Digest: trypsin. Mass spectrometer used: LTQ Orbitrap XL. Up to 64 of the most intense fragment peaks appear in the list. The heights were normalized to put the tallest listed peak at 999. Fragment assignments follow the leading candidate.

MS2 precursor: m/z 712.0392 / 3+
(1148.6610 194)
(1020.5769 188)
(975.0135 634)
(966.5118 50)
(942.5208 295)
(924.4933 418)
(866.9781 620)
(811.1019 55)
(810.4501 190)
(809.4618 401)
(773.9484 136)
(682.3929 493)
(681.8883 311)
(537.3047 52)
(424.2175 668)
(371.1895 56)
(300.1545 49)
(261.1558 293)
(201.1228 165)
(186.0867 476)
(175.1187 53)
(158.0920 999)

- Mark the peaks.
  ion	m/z
a2	158.0920
b2	186.0867
y2	261.1558
int ELQ	371.1895
y3	424.2175
y4	537.3047
y13²⁺	773.9484
y14²⁺	809.4618
y15²⁺	866.9781
y16²⁺	924.4933
y17-NH3²⁺	966.5118
y17²⁺	975.0135
y8	1020.5769
y9	1148.6610

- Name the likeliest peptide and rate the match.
  NATDN(+0.98)AGDLIKELQLIYNK, high, 99%

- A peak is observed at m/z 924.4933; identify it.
  m/z 924.4933 is assigned as y16²⁺, that is, the last 16 residues (DNAGDLIKELQLIYNK), charge 2+.

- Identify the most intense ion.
  The peak at m/z 158.0920 belongs to a2, i.e. the first 2 residues (NA), charge 1+, minus CO.

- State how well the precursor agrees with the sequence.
  Error in ppm: +0.2 (calculated m/z 712.0391).